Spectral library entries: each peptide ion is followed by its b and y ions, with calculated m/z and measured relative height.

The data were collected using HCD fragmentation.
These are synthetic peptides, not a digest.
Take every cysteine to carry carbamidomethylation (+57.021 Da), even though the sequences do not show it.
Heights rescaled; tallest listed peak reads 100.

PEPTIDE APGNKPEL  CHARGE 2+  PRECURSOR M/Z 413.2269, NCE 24
132.102 3 y1
169.097 7 b2
226.119 1 b3
329.182 1 y6^2+
340.162 1 b4
358.197 3 y3
377.708 100 y7^2+
468.257 1 b5
486.292 1 y4
600.335 1 y5
657.357 24 y6
694.352 4 b7
754.409 6 y7

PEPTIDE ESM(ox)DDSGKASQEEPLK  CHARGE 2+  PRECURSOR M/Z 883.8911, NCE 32
147.113 25 y1
217.082 2 b2
260.197 13 y2
357.250 100 y3
486.292 19 y4
515.282 3 y9^2+
587.309 17 y11^2+
594.171 3 b5
615.335 6 y5
644.823 19 y12^2+
702.336 9 y13^2+
743.393 7 y6
775.854 17 y14^2+
819.370 17 y15^2+
830.425 28 y7
901.463 55 y8
937.357 6 b9
1029.557 9 y9
1086.579 31 y10
1173.611 30 y11
1281.490 3 b12
1288.638 13 y12
1403.665 14 y13
1410.533 15 b13

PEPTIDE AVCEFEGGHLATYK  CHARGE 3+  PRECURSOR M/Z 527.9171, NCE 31
147.113 13 y1
171.113 31 b2
310.176 14 y2
331.143 8 b3
366.706 4 y6^2+
395.216 1 y7^2+
411.224 12 y3
423.727 16 y8^2+
482.261 16 y4
488.248 10 y9^2+
561.783 40 y10^2+
595.345 13 y5
626.304 24 y11^2+
706.319 100 y12^2+
732.404 8 y6
755.853 1 y13^2+
789.425 8 y7
846.447 49 y8
975.489 32 y9
1122.558 35 y10
1251.600 4 y11

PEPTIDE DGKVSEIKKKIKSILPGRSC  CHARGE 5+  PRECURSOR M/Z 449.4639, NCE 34
173.056 2 b2
179.048 17 y1
244.129 1 b5^2+
266.081 6 y2
288.632 81 y5^2+
301.151 7 b3
308.650 1 b6^2+
329.194 1 b9^3+
345.174 1 y6^2+
371.892 1 b10^3+
400.219 10 b4
422.182 4 y3
429.240 1 b8^2+
452.285 4 b12^3+
479.203 56 y4
487.251 2 b5
493.287 2 b9^2+
518.991 33 b14^3+
556.685 10 b15^3+
576.256 100 y5
586.354 1 y15^3+
616.294 6 b6
677.924 3 b12^2+
689.340 1 y6
721.440 2 b13^2+
729.378 2 b7
777.983 2 b14^2+
857.473 1 b8
985.568 1 b9

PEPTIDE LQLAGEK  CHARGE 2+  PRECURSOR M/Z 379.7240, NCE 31
147.113 26 y1
242.150 49 b2
276.155 7 y2
333.177 31 y3
404.214 37 y4
426.271 13 b4
517.298 100 y5
645.357 33 y6

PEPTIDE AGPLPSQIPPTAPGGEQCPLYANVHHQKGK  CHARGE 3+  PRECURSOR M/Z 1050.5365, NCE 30
226.119 17 b3
332.229 1 y3
339.203 4 b4
436.255 1 b5
460.288 2 y4
523.287 4 b6
591.312 2 y10^2+
597.347 5 y5
651.346 5 b7
696.381 2 y12^2+
734.406 4 y6
764.430 21 b8
947.517 3 y8
1010.495 9 y18^2+
1018.554 7 y9
1046.013 2 y19^2+
1096.537 2 y20^2+
1145.063 4 y21^2+
1181.617 2 y10
1193.590 100 y22^2+
1250.132 6 y23^2+
1357.677 2 y25^2+
1391.754 4 y12
1406.203 17 y26^2+

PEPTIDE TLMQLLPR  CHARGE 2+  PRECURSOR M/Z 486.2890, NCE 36
175.119 12 y1
215.139 35 b2
272.172 33 y2
346.180 2 b3
385.256 22 y3
474.238 1 b4
498.340 53 y4
626.398 56 y5
757.439 100 y6
870.523 3 y7

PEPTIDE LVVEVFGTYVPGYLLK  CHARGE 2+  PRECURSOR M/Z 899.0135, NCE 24
147.113 3 y1
213.160 30 b2
260.197 5 y2
312.228 24 b3
373.281 7 y3
441.271 61 b4
540.339 34 b5
687.408 10 b6
690.419 100 y6
744.429 4 b7
789.487 28 y7
845.477 6 b8
952.550 26 y8
1008.540 12 b9
1053.598 24 y9
1107.609 10 b10
1110.619 92 y10
1257.688 100 y11
1356.756 25 y12
1485.799 21 y13
1584.867 9 y14

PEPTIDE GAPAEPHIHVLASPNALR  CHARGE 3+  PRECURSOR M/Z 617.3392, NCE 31
129.066 14 b2
175.119 17 y1
226.119 20 b3
285.672 8 y5^2+
297.156 7 b4
329.188 5 y6^2+
421.248 3 y8^2+
426.198 5 b5
505.264 5 b10^2+
539.312 20 y10^2+
570.336 31 y5
595.854 4 y11^2+
657.368 35 y6
664.383 14 y12^2+
712.910 100 y13^2+
728.405 59 y7
777.431 20 y14^2+
812.950 57 y15^2+
841.489 57 y8
861.476 50 y16^2+
940.557 21 y9
1077.616 24 y10
1190.700 5 y11

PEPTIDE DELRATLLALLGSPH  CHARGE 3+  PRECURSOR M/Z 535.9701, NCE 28
156.077 13 y1
245.077 2 b2
253.130 60 y2
255.637 8 y5^2+
312.179 8 y6^2+
340.162 8 y3
343.677 2 b6^2+
347.698 1 y7^2+
358.161 1 b3
397.183 100 y4
400.219 6 b7^2+
404.240 1 y8^2+
456.761 20 b8^2+
492.280 36 b9^2+
510.267 61 y5
514.262 1 b4
548.822 7 b10^2+
585.299 1 b5
623.351 23 y6
624.875 1 y12^2+
677.390 1 b13^2+
681.417 1 y13^2+
686.347 5 b6
694.388 15 y7
799.431 32 b7
807.472 2 y8
912.515 22 b8
983.552 56 b9
1096.636 24 b10

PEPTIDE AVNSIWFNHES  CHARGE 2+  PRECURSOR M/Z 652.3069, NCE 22
106.050 1 y1
171.113 24 b2
235.092 1 y2
285.156 17 b3
372.151 4 y3
372.188 20 b4
410.175 1 y6^2+
466.717 1 y7^2+
485.272 16 b5
486.194 16 y4
510.233 1 y8^2+
535.264 1 b9^2+
567.254 19 y9^2+
599.786 5 b10^2+
616.788 3 y10^2+
633.263 31 y5
671.351 8 b6
818.420 2 b7
819.342 100 y6
932.426 16 y7
1019.458 16 y8
1069.521 1 b9
1133.501 27 y9
1198.564 1 b10

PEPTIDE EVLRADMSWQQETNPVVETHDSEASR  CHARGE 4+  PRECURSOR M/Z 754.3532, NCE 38
175.119 40 y1
229.118 10 b2
262.151 5 y2
333.188 24 y3
401.178 13 y7^2+
451.702 14 y8^2+
498.303 9 b4
549.263 55 y5
565.757 18 y10^2+
615.291 9 y11^2+
663.818 40 y12^2+
684.367 65 b6
720.839 6 y13^2+
801.349 30 y7
815.408 38 b7
902.440 100 b8
1031.439 55 y9
1088.519 29 b9
1130.507 58 y10
1229.576 10 y11
1326.628 37 y12

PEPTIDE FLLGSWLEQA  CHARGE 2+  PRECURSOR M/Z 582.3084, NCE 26
218.114 84 y2
261.160 100 b2
347.156 22 y3
374.244 19 b3
518.297 28 b5
704.377 71 b6
817.461 61 b7
903.457 22 y8
946.503 31 b8

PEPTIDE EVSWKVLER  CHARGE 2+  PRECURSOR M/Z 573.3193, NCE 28
175.119 18 y1
229.118 18 b2
304.162 8 y2
316.150 11 b3
322.708 7 y5^2+
415.748 13 y6^2+
417.246 27 y3
459.264 100 y7^2+
502.230 2 b4
508.798 29 y8^2+
516.314 59 y4
630.325 2 b5
644.409 67 y5
729.393 6 b6
830.488 32 y6
842.477 3 b7
917.520 87 y7
971.520 4 b8
1016.589 2 y8